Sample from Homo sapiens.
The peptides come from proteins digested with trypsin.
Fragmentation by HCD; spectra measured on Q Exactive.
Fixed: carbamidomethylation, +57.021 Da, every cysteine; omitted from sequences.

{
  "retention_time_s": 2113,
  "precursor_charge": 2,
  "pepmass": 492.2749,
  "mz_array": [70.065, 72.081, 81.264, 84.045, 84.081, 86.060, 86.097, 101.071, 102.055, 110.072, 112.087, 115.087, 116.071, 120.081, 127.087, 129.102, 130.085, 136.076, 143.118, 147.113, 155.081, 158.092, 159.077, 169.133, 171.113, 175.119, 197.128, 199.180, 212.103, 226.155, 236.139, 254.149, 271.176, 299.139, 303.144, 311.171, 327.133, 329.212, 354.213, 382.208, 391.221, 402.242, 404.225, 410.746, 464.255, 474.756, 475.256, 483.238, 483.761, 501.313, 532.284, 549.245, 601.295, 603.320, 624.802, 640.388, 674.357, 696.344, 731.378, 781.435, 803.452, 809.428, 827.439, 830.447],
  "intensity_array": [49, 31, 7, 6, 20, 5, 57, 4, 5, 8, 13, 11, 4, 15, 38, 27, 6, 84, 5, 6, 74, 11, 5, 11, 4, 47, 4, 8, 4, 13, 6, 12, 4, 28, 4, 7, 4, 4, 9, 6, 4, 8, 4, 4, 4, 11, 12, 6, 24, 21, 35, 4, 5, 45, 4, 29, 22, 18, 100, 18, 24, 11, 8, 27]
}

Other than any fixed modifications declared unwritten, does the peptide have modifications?
No reportable modification.

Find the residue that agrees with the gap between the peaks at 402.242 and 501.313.
Measured gap 99.071 versus residue mass 99.068: a match to valine (V).

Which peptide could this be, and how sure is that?
YYRVNLR (confident)

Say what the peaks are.
72.081 immonium V | 86.097 immonium L/I | 112.087 immonium R-NH3 | 136.076 immonium Y | 158.092 y(1)-NH3 | 175.119 y(1) | 271.176 y(2)-NH3 | 299.139 a(2) | 327.133 b(2) | 329.212 y(5)^2 | 402.242 y(3) | 410.746 y(6)^2 | 483.238 b(3) | 483.761 precursor-NH3^2 | 501.313 y(4) | 640.388 y(5)-NH3 | 696.344 b(5) | 781.435 a(6) | 803.452 y(6)-NH3 | 809.428 b(6)